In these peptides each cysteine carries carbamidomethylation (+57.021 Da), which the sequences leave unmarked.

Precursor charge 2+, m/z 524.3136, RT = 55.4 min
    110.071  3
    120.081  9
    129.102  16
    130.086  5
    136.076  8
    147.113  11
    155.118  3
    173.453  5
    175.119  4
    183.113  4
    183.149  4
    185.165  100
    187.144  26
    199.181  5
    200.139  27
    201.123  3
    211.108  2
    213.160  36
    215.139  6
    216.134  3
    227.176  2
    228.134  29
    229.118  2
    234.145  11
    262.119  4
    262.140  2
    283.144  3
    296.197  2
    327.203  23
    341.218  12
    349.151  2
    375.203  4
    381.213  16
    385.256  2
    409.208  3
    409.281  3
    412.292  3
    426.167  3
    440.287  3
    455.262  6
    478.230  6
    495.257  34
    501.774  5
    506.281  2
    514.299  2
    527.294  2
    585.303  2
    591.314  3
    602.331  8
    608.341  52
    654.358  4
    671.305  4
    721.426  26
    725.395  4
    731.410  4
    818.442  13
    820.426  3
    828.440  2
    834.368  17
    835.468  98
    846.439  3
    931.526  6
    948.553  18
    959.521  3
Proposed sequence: VLNIINFSK, probability 99%
Molecular formula: C49H82N12O13; Theoretical neutral mass: 1046.6124 Da; Error: +0.2 ppm; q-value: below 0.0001; Observed mass: 1046.613 Da; Order not shown by the fragments: none
Marked peaks: 185.165 -> a2, 835.468 -> y7, 608.341 -> y5, 213.160 -> b2, 495.257 -> y4, 228.134 -> internal-LN, 200.139 -> internal-LN-CO, 721.426 -> y6, 327.203 -> b3, 948.553 -> y8, 381.213 -> y3, 129.102 -> y1-H2O, 818.442 -> y7-NH3, 341.218 -> internal-LNI, 234.145 -> y2, 147.113 -> y1, 120.081 -> imm(F), 455.262 -> internal-NIIN, 478.230 -> y4-NH3, 931.526 -> y8-NH3, 130.086 -> y1-NH3, 199.181 -> internal-II-CO, 375.203 -> internal-INF, 262.119 -> internal-NF, 412.292 -> a4, 216.134 -> y2-H2O, 440.287 -> b4, 591.314 -> y5-NH3, 227.176 -> internal-II, 349.151 -> internal-NFS

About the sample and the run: The study covers Sulfurospirillum multivorans and Sulfurospirillum cavolei NBRC 109482. Sample details: material: cells; extract: crude extract, short SDS gel cleanup. Digested with trypsin. Mass spectrometer: Orbitrap Fusion. Fragmentation method: HCD.